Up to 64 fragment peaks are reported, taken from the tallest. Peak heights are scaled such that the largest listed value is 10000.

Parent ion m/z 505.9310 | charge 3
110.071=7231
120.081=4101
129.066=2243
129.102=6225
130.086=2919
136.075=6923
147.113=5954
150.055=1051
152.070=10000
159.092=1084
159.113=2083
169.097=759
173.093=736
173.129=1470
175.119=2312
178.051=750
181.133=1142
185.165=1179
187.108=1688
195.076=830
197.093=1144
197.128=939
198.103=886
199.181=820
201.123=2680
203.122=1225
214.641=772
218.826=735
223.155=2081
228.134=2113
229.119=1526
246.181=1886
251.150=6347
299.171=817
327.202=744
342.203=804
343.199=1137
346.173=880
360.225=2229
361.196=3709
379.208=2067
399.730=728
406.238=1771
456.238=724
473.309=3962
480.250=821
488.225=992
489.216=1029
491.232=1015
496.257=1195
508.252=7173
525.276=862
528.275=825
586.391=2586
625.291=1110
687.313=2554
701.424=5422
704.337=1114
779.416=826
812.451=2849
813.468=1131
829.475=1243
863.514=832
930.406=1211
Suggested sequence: not identified

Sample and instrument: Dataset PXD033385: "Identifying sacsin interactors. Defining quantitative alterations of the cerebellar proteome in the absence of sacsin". Organisms in this study: Homo sapiens and Mus musculus. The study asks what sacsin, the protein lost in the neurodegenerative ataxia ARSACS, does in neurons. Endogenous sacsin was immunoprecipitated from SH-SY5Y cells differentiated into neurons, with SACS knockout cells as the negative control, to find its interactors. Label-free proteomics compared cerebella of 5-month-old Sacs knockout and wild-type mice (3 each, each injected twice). Sample details: strain: C57BL/6; material: cerebellum; genotype: wild type; extract: whole tissue lysate (8 M urea); method: Orbitrap Exploris 480. The enzyme used for digestion was trypsin. Fragmentation = HCD.